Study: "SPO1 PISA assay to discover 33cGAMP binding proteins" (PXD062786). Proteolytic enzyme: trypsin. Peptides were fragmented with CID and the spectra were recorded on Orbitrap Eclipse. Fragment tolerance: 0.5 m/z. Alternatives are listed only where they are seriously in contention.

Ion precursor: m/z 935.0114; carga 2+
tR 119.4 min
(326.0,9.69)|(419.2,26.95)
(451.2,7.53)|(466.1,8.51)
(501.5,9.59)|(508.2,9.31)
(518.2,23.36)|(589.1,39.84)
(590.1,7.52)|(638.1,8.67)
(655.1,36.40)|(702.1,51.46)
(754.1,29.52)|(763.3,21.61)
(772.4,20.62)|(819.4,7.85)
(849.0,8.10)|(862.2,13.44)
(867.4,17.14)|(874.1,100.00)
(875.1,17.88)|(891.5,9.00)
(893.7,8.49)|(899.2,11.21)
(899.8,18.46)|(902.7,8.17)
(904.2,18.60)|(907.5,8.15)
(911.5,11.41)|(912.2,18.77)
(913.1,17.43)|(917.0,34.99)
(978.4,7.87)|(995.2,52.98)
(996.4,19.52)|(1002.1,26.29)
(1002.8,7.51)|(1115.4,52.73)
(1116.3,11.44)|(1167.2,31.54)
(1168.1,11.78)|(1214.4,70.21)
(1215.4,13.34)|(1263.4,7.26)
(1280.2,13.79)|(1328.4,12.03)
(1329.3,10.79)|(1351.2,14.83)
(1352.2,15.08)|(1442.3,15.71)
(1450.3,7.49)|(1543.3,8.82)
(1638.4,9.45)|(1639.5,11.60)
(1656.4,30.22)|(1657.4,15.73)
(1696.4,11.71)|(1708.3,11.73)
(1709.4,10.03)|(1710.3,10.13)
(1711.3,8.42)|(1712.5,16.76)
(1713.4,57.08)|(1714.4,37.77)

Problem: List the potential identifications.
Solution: (+304.21)-NVAIGDGALVNNTLGH
Reliability: 99%

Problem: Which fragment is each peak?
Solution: 326.0 y3; 419.2 b1; 518.2 b2; 589.1 b3; 590.1 b3 isotope; 638.1 y6-NH3; 655.1 y6; 702.1 b4; 754.1 y7; 867.4 y8; 874.1 b6; 875.1 b6 isotope; 978.4 y10-NH3; 995.2 y10; 996.4 y10 isotope; 1002.1 b8; 1115.4 b9; 1116.3 b9 isotope; 1167.2 y12; 1168.1 y12 isotope; 1214.4 b10; 1215.4 b10 isotope; 1263.4 y13-NH3; 1280.2 y13; 1328.4 b11; 1329.3 b11 isotope; 1351.2 y14; 1352.2 y14 isotope; 1442.3 b12; 1450.3 y15

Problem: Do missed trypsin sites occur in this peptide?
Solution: No missed sites.

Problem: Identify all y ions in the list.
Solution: y3, y6, y7, y8, y10, y12, y13, y14 and y15.

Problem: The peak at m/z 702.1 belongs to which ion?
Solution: m/z 702.1 is identified as b4, representing the first 4 residues (NVAI), charge 1+.